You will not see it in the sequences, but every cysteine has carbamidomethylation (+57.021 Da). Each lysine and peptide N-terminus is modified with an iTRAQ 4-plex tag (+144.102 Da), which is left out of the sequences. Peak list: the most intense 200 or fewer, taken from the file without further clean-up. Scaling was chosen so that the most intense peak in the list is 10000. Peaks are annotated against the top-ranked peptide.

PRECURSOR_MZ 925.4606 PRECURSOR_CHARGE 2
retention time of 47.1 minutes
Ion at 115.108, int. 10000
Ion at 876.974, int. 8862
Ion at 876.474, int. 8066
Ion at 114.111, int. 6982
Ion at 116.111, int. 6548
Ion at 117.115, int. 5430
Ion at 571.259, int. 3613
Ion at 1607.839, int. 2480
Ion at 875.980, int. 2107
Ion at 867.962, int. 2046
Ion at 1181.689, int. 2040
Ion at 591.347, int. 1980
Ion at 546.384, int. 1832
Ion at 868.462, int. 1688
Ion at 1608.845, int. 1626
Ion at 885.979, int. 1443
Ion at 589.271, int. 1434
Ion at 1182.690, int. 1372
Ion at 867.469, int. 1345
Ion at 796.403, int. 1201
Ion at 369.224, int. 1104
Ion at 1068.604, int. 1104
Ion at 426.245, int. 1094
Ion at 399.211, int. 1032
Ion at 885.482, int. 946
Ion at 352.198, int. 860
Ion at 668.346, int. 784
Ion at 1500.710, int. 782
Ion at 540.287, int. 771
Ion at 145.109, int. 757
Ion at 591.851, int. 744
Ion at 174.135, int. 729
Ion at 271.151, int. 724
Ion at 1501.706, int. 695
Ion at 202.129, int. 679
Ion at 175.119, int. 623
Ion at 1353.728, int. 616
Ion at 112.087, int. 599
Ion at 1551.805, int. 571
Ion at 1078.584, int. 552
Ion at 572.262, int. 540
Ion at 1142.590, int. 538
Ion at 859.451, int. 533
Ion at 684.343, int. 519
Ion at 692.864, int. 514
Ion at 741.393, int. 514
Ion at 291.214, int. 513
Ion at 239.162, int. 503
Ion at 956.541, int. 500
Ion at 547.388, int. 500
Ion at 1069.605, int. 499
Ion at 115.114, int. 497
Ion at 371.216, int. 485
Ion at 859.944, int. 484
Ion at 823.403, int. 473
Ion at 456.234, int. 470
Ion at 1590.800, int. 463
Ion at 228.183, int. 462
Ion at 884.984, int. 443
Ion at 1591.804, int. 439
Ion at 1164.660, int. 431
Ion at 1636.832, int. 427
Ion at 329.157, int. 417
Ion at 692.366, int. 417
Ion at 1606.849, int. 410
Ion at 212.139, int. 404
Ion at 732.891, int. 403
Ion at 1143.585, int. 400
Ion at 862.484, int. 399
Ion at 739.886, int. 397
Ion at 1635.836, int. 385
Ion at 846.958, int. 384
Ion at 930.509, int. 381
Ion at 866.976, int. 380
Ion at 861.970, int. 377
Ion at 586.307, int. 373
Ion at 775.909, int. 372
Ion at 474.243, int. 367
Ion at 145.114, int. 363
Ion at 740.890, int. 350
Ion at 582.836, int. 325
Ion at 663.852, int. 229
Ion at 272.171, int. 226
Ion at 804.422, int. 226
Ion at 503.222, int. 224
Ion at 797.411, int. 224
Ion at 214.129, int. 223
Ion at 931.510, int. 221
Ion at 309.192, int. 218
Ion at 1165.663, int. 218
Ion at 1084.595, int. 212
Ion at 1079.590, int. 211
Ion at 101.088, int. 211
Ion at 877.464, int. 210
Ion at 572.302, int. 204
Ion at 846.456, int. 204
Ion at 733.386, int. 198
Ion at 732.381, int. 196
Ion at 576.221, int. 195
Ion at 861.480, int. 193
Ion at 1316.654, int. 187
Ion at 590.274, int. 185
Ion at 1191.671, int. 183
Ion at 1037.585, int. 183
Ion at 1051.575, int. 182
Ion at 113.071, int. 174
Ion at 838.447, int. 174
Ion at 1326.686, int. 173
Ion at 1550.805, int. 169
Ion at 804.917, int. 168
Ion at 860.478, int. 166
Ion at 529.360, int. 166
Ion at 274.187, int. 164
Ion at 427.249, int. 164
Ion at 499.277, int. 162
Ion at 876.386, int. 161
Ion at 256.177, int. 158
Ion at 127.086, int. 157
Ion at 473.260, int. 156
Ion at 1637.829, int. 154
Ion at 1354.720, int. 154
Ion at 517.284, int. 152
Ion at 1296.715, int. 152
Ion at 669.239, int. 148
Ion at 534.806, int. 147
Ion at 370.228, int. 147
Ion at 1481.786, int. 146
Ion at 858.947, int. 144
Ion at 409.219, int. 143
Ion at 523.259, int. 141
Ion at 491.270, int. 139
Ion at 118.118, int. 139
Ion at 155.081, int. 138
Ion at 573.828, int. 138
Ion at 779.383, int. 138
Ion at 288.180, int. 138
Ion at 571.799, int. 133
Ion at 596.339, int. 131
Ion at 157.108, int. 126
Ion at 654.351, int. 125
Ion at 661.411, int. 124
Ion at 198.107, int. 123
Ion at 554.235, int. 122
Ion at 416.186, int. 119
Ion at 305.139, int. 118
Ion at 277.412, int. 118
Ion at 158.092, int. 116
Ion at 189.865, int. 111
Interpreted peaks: 175.119 y1, 272.171 y2, 369.224 y3, 426.245 y4, 540.287 y5, 668.346 y6, 796.403 y7, 1068.604 y8, 534.806 y8^2, 1181.689 y9, 591.347 y9^2, 1296.715 y10, 1353.728 y11, 1481.786 y12, 741.393 y12^2, 202.129 b1, 669.239 b5, 157.108 y1-H2O, 158.092 y1-NH3, 352.198 y3-NH3, 409.219 y4-NH3, 523.259 y5-NH3, 779.383 y7-NH3, 1051.575 y8-NH3, 1164.660 y9-NH3, 582.836 y9-NH3^2, 732.891 y12-NH3^2, 1550.805 y13-H3PO4, 775.909 y13-H3PO4^2, 271.151 b2-H3PO4, 399.211 b3-H3PO4, 456.234 b4-H3PO4, 571.259 b5-H3PO4, 684.343 b6-H3PO4, 956.541 b7-H3PO4, 1084.595 b8-H3PO4, 1326.686 b10-H3PO4, 663.852 b10-H3PO4^2, 692.366 b11-H3PO4^2, 174.135 a1, 876.474 parent-H3PO4^2, 127.086 int. GP-CO, 155.081 int. GP, 112.087 imm. R-NH3, 145.109 intact tag, 114.111 reporter ion, 115.108 reporter ion, 115.114 reporter ion, 116.111 reporter ion, 117.115 reporter ion, 118.118 reporter ion isotope, 370.228 y3 isotope, 427.249 y4 isotope, 572.262 b5-H3PO4 isotope, 591.851 y9^2 isotope, 692.864 b11-H3PO4^2 isotope, 733.386 y12-NH3^2 isotope, 797.411 y7 isotope, 876.974 parent-H3PO4^2 isotope, 1069.605 y8 isotope, 1165.663 y9-NH3 isotope, 1182.690 y9 isotope, 1354.720 y11 isotope
Proposed sequence: GS[Phospho]QGDIKQQNGPPR
ID confidence: 99%
Not ruled out: none close
Calculated monoisotopic mass: 1848.9087 Da
Mass error: -1.1 ppm
Explained intensity: 67%
Residues whose order the peaks leave open: none

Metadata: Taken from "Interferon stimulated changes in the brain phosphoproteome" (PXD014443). The sample comes from Mus musculus. Experimental condition: material: primary astrocytes; extract: singly phosphorylated peptides; fraction: 2. Proteolytic enzyme: trypsin. Run on Q Exactive.